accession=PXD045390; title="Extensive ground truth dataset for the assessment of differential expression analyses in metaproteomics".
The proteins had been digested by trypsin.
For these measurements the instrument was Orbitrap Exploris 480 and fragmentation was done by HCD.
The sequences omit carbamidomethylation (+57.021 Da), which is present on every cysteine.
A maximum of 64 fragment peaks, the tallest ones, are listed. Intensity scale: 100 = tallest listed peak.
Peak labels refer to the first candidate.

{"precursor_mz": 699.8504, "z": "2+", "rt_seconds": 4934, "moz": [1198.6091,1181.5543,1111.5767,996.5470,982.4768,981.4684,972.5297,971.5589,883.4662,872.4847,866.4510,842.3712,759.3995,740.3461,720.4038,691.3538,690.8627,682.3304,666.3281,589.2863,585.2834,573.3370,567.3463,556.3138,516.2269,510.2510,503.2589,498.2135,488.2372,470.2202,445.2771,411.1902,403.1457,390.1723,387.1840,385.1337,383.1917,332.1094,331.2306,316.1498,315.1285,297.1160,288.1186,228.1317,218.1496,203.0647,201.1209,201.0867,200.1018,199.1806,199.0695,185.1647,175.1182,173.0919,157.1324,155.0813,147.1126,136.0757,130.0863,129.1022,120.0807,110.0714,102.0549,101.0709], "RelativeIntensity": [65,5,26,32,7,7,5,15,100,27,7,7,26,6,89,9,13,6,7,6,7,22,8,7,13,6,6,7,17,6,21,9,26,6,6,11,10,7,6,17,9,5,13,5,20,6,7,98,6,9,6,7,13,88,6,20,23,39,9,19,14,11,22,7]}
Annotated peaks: 147.1126 -> y1, 218.1496 -> y2, 331.2306 -> y3, 445.2771 -> y4, 573.3370 -> y5, 720.4038 -> y6, 883.4662 -> y7, 996.5470 -> y8, 1111.5767 -> y9, 1198.6091 -> y10, 201.0867 -> b2, 288.1186 -> b3, 403.1457 -> b4, 516.2269 -> b5, 1181.5543 -> b10, 129.1022 -> y1-H2O, 130.0863 -> y1-NH3, 201.1209 -> y2-NH3, 556.3138 -> y5-NH3, 385.1337 -> b4-H2O, 498.2135 -> b5-H2O, 173.0919 -> a2, 488.2372 -> a5, 203.0647 -> internal-SD, 228.1317 -> internal-NI, 316.1498 -> internal-SDL, 332.1094 -> internal-ESD, 503.2589 -> internal-FQNI, 101.0709 -> imm. Q, 102.0549 -> imm. E, 120.0807 -> imm. F, 136.0757 -> imm. Y
Plausible peptides:
1) AESDLYFQNIAK	99%
PTMs: none
Elemental formula: C63H95N15O21
Bond coverage: 10 of 11
Protein match: Conserved hypothetical exported protein (pRL70182, Q1M9L4)
Position in protein: 37-48
Neutral mass: 1397.686 Da